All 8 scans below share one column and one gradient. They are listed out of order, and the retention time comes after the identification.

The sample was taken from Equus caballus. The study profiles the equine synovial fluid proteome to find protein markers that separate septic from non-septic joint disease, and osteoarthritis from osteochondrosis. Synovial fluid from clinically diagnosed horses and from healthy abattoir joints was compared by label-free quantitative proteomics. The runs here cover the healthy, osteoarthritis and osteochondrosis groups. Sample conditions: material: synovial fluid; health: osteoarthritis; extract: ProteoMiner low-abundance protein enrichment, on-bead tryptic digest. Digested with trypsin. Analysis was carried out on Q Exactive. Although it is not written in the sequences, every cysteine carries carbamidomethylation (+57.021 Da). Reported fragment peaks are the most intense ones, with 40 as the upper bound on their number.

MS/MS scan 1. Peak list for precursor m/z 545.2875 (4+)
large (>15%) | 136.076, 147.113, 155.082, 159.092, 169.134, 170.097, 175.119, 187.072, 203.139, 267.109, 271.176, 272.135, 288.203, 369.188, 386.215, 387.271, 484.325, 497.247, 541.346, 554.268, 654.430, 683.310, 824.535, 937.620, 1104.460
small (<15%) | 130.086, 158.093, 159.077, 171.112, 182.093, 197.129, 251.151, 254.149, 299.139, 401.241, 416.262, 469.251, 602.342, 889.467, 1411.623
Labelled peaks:
immonium Y: 136.08
internal-GP: 155.08
y(1)-NH3: 158.09
internal-GE-CO: 159.08
internal-PV-CO: 169.13
internal-LG: 171.11
y(1): 175.12
internal-GE: 187.07
internal-PV: 197.13
internal-HL: 251.15
internal-GPV: 254.15
internal-EH: 267.11
y(5) 2+: 271.18
b(2): 272.14
y(2): 288.20
b(3): 369.19
y(3): 387.27
a(4): 469.25
y(4): 484.33
b(4): 497.25
y(5): 541.35
b(5): 554.27
y(6): 654.43
b(6): 683.31
y(8): 824.54
y(9): 937.62
b(9): 1104.46
b(12): 1411.62
Candidate: RDPQGEYEEHLGILGPVIR [secure, 99%]
Recorded at 42.8 min

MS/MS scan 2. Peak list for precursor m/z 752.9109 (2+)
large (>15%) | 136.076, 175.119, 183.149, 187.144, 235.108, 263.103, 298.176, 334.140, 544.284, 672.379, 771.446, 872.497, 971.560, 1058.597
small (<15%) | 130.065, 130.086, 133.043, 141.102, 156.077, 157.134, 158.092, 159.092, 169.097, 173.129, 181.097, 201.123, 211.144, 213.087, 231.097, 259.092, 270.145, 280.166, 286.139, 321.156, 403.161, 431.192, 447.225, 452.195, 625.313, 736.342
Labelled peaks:
y(1)-NH3: 158.09
internal-IS-CO: 173.13
y(1): 175.12
internal-IS: 201.12
a(2): 235.11
b(2): 263.10
b(3): 334.14
b(4): 447.23
y(5): 544.28
y(6): 672.38
y(7): 771.45
y(8): 872.50
y(9): 971.56
b(10): 1058.60
Candidate: DFAISVTVKPNSAR [secure, 99%]
Recorded at 37.1 min

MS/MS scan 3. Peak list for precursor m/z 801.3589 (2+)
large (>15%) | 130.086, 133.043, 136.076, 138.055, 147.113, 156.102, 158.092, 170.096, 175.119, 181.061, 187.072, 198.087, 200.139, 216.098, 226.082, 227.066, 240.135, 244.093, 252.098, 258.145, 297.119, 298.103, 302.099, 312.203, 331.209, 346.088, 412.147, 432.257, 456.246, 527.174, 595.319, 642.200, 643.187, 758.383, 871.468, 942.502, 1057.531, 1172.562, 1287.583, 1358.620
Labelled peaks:
immonium Y: 136.08
y(1)-NH3: 158.09
y(1): 175.12
internal-DA: 187.07
a(2): 216.10
b(2)-H2O: 226.08
b(2)-NH3: 227.07
internal-TGV-H2O: 240.14
b(2): 244.09
internal-TGV: 258.15
b(3)-H2O: 297.12
b(3)-NH3: 298.10
internal-DAD: 302.10
y(3): 331.21
internal-DDD: 346.09
b(4)-H2O: 412.15
y(4): 432.26
b(5)-H2O: 527.17
y(5): 595.32
b(6)-H2O: 642.20
b(6)-NH3: 643.19
y(6): 758.38
y(7): 871.47
y(8): 942.50
y(9): 1057.53
y(10): 1172.56
y(11): 1287.58
y(12): 1358.62
Candidate: QDADDDALYYTGVR [secure, 99%]
Recorded at 41.4 min

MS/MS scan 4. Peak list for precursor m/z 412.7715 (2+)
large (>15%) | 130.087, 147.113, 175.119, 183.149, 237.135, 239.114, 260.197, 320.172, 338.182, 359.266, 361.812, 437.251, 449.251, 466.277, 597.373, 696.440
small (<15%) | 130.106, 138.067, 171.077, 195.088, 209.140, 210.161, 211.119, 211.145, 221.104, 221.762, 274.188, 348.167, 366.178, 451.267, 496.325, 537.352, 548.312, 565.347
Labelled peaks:
y(1)-NH3: 130.09
y(1): 147.11
internal-HV-CO: 209.14
b(2)-H2O: 210.16
internal-TH-CO: 211.12
b(2)-NH3: 211.15
internal-TH-H2O: 221.10
internal-HV: 237.14
internal-TH: 239.11
y(2): 260.20
internal-VTH-H2O: 320.17
internal-VTH: 338.18
y(3): 359.27
internal-VTHV: 437.25
b(4)-NH3: 449.25
internal-THVL: 451.27
b(4): 466.28
y(4): 496.33
a(5): 537.35
b(5): 565.35
y(5): 597.37
y(6): 696.44
Candidate: KVTHVLK [secure, 99%]
Recorded at 12.9 min

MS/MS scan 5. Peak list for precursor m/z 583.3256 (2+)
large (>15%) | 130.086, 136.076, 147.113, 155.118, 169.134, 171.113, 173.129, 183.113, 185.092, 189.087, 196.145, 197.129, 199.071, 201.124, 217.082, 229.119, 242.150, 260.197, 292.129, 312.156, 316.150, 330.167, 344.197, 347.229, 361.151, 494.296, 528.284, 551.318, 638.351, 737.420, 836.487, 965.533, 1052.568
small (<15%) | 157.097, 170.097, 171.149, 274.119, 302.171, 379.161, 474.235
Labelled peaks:
y(1)-NH3: 130.09
y(1): 147.11
a(2): 173.13
b(2)-H2O: 183.11
internal-SE-CO: 189.09
internal-SE-H2O: 199.07
b(2): 201.12
internal-SE: 217.08
internal-EV: 229.12
y(2): 260.20
internal-SGF-H2O: 274.12
internal-SGF: 292.13
a(3): 302.17
b(3)-H2O: 312.16
internal-SEV: 316.15
b(3): 330.17
y(3): 347.23
internal-SGFS: 379.16
y(4): 494.30
y(5): 551.32
y(6): 638.35
y(7): 737.42
y(8): 836.49
y(9): 965.53
y(10): 1052.57
Candidate: LSEVVSGFSLK [secure, 99%]
Recorded at 43.6 min

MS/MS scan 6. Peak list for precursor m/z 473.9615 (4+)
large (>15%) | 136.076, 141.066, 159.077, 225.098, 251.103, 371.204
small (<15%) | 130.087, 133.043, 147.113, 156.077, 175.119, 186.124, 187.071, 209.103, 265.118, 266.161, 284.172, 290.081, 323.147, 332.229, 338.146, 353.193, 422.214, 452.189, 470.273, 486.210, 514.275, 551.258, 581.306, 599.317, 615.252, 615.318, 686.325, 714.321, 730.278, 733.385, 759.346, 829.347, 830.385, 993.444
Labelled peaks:
y(1)-NH3: 130.09
immonium C(cam): 133.04
immonium Y: 136.08
y(1): 147.11
a(2): 159.08
b(2): 187.07
internal-AH: 209.10
internal-SH: 225.10
y(2)-H2O: 266.16
y(2): 284.17
internal-CE: 290.08
internal-AHN: 323.15
internal-EAH: 338.15
y(3)-H2O: 353.19
y(3): 371.20
internal-AHNV: 422.21
internal-EAHN: 452.19
y(4): 470.27
y(5)-H2O: 581.31
y(5): 599.32
y(6): 759.35
y(7): 830.39
y(8): 993.44
Candidate: ADYEAHNVYACEVSHK [secure, 99%]
Recorded at 23.4 min

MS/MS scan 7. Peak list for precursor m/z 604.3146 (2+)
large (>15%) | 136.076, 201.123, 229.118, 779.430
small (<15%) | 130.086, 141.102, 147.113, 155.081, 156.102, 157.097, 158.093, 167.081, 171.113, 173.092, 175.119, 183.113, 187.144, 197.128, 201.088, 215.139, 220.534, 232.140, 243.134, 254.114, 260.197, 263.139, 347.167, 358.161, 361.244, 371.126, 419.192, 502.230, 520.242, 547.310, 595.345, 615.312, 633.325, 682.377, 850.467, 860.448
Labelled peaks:
y(1)-NH3: 130.09
y(1): 147.11
internal-EA-CO: 173.09
internal-TI-CO: 187.14
internal-TI-H2O: 197.13
internal-EA: 201.09
a(2): 201.12
internal-TI: 215.14
b(2): 229.12
internal-LE: 243.13
y(2): 260.20
b(3): 358.16
y(3): 361.24
internal-PSSF: 419.19
internal-PSSFT: 520.24
y(5): 595.35
internal-PSSFTI: 633.33
y(6): 682.38
y(7): 779.43
y(8): 850.47
Candidate: DLEAPSSFTIK [secure, 99%]
Recorded at 44.7 min

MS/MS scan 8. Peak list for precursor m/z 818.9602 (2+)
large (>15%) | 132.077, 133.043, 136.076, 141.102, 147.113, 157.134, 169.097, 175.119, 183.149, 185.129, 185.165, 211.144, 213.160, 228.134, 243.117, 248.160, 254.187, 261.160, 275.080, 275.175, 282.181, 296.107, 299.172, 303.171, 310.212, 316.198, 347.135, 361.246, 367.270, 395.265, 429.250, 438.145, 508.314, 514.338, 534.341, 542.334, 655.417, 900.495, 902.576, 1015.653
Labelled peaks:
immonium C(cam): 133.04
immonium Y: 136.08
y(1): 147.11
a(2): 157.13
b(2): 185.13
y(2): 248.16
internal-LPA: 282.18
b(3): 299.17
y(3): 361.25
internal-LPAI: 395.27
internal-NCY: 438.15
y(4): 508.31
internal-PAIIF: 542.33
internal-PAIIFI: 655.42
y(8): 902.58
y(9): 1015.65
Candidate: ALNCYLPAIIFITK [secure, 99%]
Recorded at 67.2 min